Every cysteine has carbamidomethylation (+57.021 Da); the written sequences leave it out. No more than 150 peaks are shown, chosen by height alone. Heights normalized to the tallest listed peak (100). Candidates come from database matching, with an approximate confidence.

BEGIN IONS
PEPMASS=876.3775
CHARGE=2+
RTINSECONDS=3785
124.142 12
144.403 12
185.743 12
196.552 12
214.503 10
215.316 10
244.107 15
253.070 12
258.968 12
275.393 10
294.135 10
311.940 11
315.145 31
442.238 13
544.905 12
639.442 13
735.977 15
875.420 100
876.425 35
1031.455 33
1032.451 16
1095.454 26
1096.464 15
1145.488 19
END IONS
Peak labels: 1095.454 (y10); 244.107 (b2); 315.145 (b3); 1031.455 (y10-64); 1032.451 (y10-64 M+1); 1096.464 (y10 M+1)
Candidate: GWAVENPSAM(ox)ACAESR
Conf.: 60%

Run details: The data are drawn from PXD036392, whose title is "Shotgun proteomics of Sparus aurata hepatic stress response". Sample source (organism): Sparus aurata. Sample conditions: material: liver; trial: net handling; time: 45 days. Digestion was done with trypsin. These spectra were measured on Q Exactive.